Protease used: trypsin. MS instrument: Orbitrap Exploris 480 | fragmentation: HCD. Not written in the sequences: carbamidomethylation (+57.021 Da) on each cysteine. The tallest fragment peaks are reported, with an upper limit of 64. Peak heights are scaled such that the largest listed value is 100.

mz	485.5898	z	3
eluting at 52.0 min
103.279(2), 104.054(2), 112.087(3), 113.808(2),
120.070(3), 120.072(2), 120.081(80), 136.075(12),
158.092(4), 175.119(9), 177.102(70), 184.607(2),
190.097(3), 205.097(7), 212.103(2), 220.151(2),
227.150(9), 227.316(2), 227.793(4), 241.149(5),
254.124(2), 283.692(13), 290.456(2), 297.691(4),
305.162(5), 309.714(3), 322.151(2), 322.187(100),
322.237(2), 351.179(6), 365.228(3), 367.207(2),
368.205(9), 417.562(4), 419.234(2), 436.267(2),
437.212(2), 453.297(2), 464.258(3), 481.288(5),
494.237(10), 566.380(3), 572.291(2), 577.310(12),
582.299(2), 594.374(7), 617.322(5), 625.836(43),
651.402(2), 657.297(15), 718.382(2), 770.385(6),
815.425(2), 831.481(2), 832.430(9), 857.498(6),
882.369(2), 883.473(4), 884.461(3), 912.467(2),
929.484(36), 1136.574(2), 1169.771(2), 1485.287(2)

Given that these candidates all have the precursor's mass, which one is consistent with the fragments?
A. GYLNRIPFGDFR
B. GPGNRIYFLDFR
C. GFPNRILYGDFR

Candidate C: GFPNRILYGDFR. Compare the matched b and y ions: 4 for A, 4 for B and 11 for C.

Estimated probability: 99%
What each peak is: 175.119 is y1, 322.187 is y2, 437.212 is y3, 494.237 is y4, 657.297 is y5, 770.385 is y6, 883.473 is y7, 577.310 is y9^2+, 625.836 is y10^2+, 417.562 is y10^3+, 205.097 is b2, 572.291 is b5, 158.092 is y1-NH3, 305.162 is y2-NH3, 1136.574 is y9-NH3, 617.322 is y10-NH3^2+, 177.102 is a2, 212.103 is int. PN, 368.205 is int. PNR, 481.288 is int. PNRI, 594.374 is int. PNRIL, 112.087 is Imm-R-NH3, 120.081 is Imm-F, 136.075 is Imm-Y